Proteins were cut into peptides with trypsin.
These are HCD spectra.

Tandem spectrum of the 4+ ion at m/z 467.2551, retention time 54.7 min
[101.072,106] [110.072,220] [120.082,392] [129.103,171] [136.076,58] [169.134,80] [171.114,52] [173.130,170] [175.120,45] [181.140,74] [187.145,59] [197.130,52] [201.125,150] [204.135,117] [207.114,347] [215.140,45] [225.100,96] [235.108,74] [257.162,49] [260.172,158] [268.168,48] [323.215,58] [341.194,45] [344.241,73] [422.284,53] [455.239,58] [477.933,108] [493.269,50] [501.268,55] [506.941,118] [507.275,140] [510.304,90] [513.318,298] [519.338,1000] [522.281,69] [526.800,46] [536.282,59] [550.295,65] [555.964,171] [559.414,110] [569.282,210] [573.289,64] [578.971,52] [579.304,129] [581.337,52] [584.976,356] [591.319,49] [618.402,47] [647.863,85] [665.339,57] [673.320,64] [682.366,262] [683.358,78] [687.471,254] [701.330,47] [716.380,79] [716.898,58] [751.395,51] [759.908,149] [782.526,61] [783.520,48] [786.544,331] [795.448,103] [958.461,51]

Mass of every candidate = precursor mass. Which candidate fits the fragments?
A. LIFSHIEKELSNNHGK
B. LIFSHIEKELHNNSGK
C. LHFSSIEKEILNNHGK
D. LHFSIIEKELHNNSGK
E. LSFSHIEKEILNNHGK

Option: E; peptide: LSFSHIEKEILNNHGK.

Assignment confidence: near certain, 99%
Ions assigned: 110.072 is immonium H | 120.082 is immonium F | 129.103 is y1-H2O | 173.130 is a2 | 201.125 is b2 | 204.135 is y2 | 341.194 is y3 | 455.239 is y4 | 477.933 is y12 3+ | 506.941 is y13 3+ | 507.275 is y13 3+ iso1 | 526.800 is y9 2+ | 536.282 is b9 2+ | 555.964 is y14 3+ | 569.282 is y5 | 584.976 is y15 3+ | 591.319 is y10 2+ | 647.863 is y11 2+ | 665.339 is y6-NH3 | 682.366 is y6 | 751.395 is y13-NH3 2+ | 759.908 is y13 2+ | 795.448 is y7